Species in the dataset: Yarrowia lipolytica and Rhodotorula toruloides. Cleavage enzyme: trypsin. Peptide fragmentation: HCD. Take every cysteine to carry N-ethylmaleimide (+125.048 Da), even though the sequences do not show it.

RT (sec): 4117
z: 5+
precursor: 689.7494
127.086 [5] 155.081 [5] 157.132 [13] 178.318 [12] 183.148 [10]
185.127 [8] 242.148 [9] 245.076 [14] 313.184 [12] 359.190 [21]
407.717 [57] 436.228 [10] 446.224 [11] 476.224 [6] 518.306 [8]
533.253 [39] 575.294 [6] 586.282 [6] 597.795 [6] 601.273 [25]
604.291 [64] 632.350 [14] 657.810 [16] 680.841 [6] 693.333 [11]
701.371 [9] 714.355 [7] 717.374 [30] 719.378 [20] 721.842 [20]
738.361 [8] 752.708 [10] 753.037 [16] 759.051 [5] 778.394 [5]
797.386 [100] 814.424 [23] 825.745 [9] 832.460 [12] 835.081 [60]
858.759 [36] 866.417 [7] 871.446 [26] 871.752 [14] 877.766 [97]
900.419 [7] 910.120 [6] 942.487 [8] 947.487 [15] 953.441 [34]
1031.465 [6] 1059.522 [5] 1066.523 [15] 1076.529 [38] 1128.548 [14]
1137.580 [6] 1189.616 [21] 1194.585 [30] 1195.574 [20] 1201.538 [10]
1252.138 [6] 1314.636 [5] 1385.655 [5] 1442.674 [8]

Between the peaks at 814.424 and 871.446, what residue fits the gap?
The step is 57.022; glycine (G) has residue mass 57.021 and matches it.

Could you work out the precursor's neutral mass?
3443.711 Da, calculated as (m/z − 1.00728) × 5.

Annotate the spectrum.
127.086	internal GP-CO
155.081	internal GP
157.132	internal LA-CO
185.127	internal LA
242.148	internal LAG
245.076	internal DE
359.190	y3
407.717	y8^2
436.228	y9^2
446.224	y4
518.306	b4
533.253	y5
586.282	y6-H2O
604.291	y6
632.350	b5
701.371	b6-H2O
717.374	y7
719.378	b6
752.708	y21^3
753.037	y21^3 M+1
759.051	b19^3
797.386	b20^3
814.424	y8
832.460	b7
835.081	b21^3
858.759	b22^3
871.446	y9
871.752	y24^3
877.766	b23^3
910.120	b24^3
942.487	y10
947.487	b8
1076.529	b9
1128.548	y21^2
1189.616	b10
1195.574	b20^2

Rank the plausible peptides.
RVYVNSIDEIPEAHRPCAVDLAGPLASSPDK [confident, 99%]